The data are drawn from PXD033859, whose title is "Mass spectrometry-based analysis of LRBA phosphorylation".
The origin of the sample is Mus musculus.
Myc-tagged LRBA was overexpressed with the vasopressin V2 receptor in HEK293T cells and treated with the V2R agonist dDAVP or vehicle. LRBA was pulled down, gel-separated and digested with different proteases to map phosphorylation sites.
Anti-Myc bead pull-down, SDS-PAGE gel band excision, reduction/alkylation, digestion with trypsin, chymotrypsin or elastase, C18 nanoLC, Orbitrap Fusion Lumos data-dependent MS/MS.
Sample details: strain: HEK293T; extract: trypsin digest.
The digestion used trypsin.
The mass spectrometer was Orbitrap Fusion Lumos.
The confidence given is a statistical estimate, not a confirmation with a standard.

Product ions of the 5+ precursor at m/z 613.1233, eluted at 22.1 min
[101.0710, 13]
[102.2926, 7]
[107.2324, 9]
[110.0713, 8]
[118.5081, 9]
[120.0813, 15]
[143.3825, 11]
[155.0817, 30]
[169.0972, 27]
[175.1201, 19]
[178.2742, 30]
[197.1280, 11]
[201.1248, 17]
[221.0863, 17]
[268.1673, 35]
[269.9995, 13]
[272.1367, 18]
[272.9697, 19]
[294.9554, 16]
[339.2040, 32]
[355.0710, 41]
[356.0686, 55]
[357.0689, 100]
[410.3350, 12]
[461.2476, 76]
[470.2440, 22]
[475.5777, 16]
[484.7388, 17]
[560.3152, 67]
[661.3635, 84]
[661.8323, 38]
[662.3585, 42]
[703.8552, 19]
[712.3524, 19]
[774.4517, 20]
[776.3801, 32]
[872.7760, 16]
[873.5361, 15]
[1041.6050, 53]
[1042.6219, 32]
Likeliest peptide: FPSNSPVTHVAANTQPGLAMPAVITVTANR [probable]
Chemical formula: C134H217N39O41S | Error: -0.4 ppm | Bond coverage: 9 of 29 | Protein: Lipopolysaccharide-responsive and beige-like anchor protein (Lrba, Q9ESE1) | Position in protein: 2507-2536
Identified fragments:
- 101.0710: immonium Q
- 110.0713: immonium H
- 120.0813: immonium F
- 175.1201: y1
- 268.1673: int(PGL)
- 272.1367: y2-NH3
- 339.2040: int(PGLA)
- 461.2476: y4
- 470.2440: int(PGLAM)
- 560.3152: y5
- 661.3635: y6
- 661.8323: b13++
- 712.3524: b14++
- 774.4517: y7
- 776.3801: b15++
- 1041.6050: y10